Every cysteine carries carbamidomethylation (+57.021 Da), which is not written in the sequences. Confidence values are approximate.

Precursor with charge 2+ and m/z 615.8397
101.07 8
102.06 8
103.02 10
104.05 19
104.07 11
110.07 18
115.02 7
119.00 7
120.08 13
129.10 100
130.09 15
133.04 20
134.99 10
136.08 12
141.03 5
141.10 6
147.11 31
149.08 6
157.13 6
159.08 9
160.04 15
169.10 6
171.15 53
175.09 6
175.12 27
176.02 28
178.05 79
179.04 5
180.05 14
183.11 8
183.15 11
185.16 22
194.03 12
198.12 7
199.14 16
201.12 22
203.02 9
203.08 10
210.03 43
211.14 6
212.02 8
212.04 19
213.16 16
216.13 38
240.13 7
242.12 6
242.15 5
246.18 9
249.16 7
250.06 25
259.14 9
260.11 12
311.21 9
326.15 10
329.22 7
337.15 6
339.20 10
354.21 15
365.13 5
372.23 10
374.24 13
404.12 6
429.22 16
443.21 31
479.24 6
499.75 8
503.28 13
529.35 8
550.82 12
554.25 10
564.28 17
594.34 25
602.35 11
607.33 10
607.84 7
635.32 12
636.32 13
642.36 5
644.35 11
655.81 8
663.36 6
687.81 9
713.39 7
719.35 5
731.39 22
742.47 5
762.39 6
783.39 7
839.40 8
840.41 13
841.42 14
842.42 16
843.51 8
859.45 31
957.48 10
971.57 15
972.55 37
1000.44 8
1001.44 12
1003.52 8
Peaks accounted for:
101.07,imm. Q
102.06,imm. E
129.10,y1-H2O
130.09,y1-NH3
147.11,y1
242.12,b2-NH3
246.18,y2
259.14,b2
354.21,b3-H2O
372.23,b3
374.24,y4
429.22,b7++
503.28,y5
550.82,y10++
602.35,y6
607.33,p-NH3++
713.39,y7-H2O
731.39,y7
840.41,b7-NH3
842.42,y8-NH3
859.45,y8
972.55,y9
First choice: (carb)-SKLQEVEGAVK [moderate, 80%] or SK(carb)LQEVEGAVK [very weak, 5%] or something unlisted [very weak, 15%]
From protein: Myosin-11 (Myh11, O08638)
Residues: 1799-1809
Observed mass: 1229.665 Da

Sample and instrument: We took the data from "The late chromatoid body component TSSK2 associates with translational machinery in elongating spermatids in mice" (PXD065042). The sample under study is from Mus musculus. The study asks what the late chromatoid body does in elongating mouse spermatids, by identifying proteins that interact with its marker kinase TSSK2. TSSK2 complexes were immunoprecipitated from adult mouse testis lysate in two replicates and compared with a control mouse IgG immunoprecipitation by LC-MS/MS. Sample conditions: strain: C57BL/6; material: testis lysate; treatment: anti-TSSK2 immunoprecipitation; extract: co-immunoprecipitation on Protein G beads. Proteolysis: trypsin. Instrument used: Q Exactive HF. Fragmentation used: HCD.